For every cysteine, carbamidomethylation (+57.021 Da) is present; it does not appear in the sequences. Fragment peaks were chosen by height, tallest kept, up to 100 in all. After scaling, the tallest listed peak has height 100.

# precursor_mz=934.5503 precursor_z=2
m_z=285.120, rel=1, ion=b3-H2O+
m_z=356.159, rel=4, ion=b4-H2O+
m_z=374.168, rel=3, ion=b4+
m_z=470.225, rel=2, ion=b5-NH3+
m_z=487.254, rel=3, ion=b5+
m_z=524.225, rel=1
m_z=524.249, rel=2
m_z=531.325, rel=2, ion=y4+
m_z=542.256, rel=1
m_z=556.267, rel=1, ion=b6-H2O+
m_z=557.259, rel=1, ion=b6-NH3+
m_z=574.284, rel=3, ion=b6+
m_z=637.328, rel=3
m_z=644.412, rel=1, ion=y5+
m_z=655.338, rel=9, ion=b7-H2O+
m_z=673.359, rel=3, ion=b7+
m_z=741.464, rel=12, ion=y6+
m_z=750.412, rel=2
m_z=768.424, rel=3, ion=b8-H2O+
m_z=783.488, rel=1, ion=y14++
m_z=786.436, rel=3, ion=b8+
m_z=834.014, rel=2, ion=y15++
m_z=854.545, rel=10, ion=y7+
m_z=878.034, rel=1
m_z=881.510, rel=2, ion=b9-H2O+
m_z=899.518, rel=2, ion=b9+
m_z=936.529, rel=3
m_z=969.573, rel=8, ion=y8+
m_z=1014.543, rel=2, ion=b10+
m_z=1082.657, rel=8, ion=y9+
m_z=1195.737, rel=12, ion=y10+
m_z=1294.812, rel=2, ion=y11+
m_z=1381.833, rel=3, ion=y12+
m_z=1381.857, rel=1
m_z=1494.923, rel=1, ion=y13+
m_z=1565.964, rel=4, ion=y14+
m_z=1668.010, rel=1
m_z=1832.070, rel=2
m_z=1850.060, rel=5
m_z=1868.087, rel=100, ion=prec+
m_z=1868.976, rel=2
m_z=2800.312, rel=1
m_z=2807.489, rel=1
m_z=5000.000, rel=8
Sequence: NSTALSVLLDIPIRVEK
Match confidence: confident
Lower-ranked matches: none close
Mods: none | Monoisotopic mass: 1867.0779 Da | Explained intensity: 85% | Bond coverage: 12 of 16 | Precursor neutral mass: 1867.086 Da

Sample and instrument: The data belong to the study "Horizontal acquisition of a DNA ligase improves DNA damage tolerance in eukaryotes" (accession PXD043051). Sample source (organism): Adineta vaga. Experimental condition: material: whole animal soluble protein extract. Peptides were generated by digestion with trypsin. Which instrument? timsTOF Pro.